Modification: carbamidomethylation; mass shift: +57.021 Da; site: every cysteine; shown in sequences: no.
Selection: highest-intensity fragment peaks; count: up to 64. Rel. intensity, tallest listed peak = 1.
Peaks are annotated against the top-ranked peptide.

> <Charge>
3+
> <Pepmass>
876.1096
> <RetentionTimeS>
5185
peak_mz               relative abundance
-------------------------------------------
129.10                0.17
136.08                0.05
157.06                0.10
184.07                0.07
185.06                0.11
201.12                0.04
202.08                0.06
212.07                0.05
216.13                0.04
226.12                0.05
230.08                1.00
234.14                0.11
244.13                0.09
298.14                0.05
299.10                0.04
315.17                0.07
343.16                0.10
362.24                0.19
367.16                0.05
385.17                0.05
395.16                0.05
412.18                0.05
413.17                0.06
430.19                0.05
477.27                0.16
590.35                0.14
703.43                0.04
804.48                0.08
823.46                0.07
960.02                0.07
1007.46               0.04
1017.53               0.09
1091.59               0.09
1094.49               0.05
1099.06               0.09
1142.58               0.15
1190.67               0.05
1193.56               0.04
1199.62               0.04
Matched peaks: 234.14: y2, 362.24: y3, 477.27: y4, 590.35: y5, 703.43: y6, 804.48: y7, 1091.59: y10, 1190.67: y11, 823.46: y15(2+), 960.02: y17(2+), 1017.53: y18(2+), 1099.06: y19(2+), 1142.58: y20(2+), 230.08: b2, 343.16: b3, 430.19: b4, 129.10: y1-H2O, 216.13: y2-H2O, 212.07: b2-H2O, 412.18: b4-H2O, 413.17: b4-NH3, 202.08: a2, 315.17: a3, 201.12: int LS, 244.13: int DK, 136.08: immonium Y
Match: N[Deamidated]NLSYDCIGRLEVGTETIIDKSK [0.65]; alternatively NN[Deamidated]LSYDCIGRLEVGTETIIDKSK [0.30]
Protein: Hydroxymethylglutaryl-CoA synthase, cytoplasmic (HMGCS1, Q01581); Organism: Homo sapiens; Observed mass: 2625.307 Da

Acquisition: The biological source of the sample is Homo sapiens. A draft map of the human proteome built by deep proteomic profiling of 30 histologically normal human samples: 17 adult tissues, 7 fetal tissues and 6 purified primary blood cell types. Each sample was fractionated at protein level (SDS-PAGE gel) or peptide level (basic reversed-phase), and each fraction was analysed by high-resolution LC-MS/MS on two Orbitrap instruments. Conditions of this sample: clinical group: histologically normal; time: fetal; material: liver; extract: basic reversed-phase peptide fractionation; method: basic reversed-phase fractionation, LTQ Orbitrap Elite; fraction: 07. Protease used: trypsin. These are HCD spectra.